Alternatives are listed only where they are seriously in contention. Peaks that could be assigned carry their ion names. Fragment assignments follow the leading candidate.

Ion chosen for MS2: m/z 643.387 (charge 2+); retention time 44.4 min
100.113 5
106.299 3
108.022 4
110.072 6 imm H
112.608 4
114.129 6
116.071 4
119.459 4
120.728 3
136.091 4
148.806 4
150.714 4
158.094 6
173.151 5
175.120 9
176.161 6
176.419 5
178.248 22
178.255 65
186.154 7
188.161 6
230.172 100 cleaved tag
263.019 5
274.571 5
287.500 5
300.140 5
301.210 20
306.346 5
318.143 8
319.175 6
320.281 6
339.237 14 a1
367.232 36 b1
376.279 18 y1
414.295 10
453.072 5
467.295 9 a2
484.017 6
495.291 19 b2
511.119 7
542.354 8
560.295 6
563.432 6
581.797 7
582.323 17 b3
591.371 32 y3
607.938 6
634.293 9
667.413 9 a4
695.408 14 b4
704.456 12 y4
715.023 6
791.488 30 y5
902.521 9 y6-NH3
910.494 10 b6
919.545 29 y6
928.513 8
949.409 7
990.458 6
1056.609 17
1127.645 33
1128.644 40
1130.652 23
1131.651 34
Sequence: [TMT6plex]-HQSISQK[TMT6plex]
P(correct): 95%
Close rivals: none
Modified residues: a TMT 6/10/11-plex tag on the N-terminus and a TMT 6/10/11-plex tag on K7
Monoisotopic mass: 1284.7556 Da
Intensity explained: 43%
Bond coverage: 5 of 6
Protein: UPF0122 protein Dhaf_3762 (Dhaf_3762, B8FRL8)
Neutral mass: 1284.759 Da
Residues whose order the peaks leave open: S5-Q6

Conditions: Sample from Desulfitobacterium hafniense DCB-2. Conditions of this sample: strain: DCB-2; material: cells; extract: OFF-Gel peptide fraction; fraction: 12. Proteins were proteolysed with trypsin. Mass spectrometer Orbitrap Fusion Lumos, fragmentation HCD.